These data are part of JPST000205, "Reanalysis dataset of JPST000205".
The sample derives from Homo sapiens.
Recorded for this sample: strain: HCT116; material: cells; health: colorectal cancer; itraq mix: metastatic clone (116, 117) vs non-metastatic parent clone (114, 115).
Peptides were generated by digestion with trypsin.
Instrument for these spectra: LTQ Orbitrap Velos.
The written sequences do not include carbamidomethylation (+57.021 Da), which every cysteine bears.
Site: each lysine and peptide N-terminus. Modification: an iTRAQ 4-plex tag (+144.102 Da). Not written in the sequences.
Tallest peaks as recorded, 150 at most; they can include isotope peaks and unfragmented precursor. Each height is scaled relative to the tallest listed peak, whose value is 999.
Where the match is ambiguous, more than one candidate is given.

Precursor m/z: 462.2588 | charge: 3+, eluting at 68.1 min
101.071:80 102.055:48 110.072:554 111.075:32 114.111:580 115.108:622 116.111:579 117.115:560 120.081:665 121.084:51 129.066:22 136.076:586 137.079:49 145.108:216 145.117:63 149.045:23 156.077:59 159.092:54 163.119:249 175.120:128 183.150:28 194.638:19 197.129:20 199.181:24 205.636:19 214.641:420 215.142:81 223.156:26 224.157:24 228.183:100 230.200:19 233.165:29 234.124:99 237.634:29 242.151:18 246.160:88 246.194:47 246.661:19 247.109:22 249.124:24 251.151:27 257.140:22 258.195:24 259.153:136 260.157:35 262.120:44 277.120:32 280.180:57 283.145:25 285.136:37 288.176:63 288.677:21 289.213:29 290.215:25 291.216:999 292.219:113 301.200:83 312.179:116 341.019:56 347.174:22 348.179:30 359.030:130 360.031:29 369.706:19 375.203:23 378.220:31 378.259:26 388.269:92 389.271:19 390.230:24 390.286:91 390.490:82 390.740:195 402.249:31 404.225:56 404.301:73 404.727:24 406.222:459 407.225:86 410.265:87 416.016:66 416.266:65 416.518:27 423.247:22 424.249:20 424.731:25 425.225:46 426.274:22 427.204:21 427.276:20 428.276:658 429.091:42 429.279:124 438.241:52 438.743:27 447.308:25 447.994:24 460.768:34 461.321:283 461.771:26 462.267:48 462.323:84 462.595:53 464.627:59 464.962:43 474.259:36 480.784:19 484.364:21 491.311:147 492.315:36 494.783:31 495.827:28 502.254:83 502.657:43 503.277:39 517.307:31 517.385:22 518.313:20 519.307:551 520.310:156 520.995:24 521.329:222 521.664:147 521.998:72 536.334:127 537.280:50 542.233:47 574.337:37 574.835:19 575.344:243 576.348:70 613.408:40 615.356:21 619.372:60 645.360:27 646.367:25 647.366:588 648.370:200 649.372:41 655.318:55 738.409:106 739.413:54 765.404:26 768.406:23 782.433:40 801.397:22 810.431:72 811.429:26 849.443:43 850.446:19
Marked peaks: 291.216 = y1 +K | 428.276 = y2 +H | 214.641 = y2(2+) | 575.344 = y3 +F | 288.176 = y3(2+) | 738.409 = y4 +Y | 369.706 = y4(2+) | 259.153 = b1 +N | 406.222 = b2 +F | 519.307 = b3 +I | 647.366 = b4 +Q | 810.431 = b5 +Y | 410.265 = y2-H2O | 849.443 = y5-NH3 | 425.225 = y5-NH3(2+) | 491.311 = a3 | 619.372 = a4 | 782.433 = a5 | 242.151 = IQ internal | 257.140 = FH-CO internal | 285.136 = FH internal | 101.071 = Imm-Q | 110.072 = Imm-H | 120.081 = Imm-F | 136.076 = Imm-Y | 114.111 = tag reporter | 115.108 = tag reporter | 116.111 = tag reporter | 117.115 = tag reporter | 111.075 = Imm-H M+1 | 121.084 = Imm-F M+1 | 137.079 = Imm-Y M+1 | 215.142 = y2(2+) M+1 | 260.157 = b1 M+1 | 288.677 = y3(2+) M+1 | 292.219 = y1 M+1 | 407.225 = b2 M+1 | 429.279 = y2 M+1 | 492.315 = a3 M+1 | 520.310 = b3 M+1 | 576.348 = y3 M+1 | 648.370 = b4 M+1 | 649.372 = b4 M+2 | 739.413 = y4 M+1 | 811.429 = b5 M+1 | 850.446 = y5-NH3 M+1
Leading candidate: NFIQYFHK (prob. 0.99)
Formula: C62[13C]6H97N15[15N]2O14
Theoretical neutral mass: 1383.7543 Da
Share of listed intensity explained: 65%
Backbone bonds with an ion: 7 of 7
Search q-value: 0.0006
From protein: Eukaryotic translation initiation factor 3 subunit L (EIF3L, Q9Y262)
Position in protein: 54-61
Species: Homo sapiens
Order not shown by the fragments: none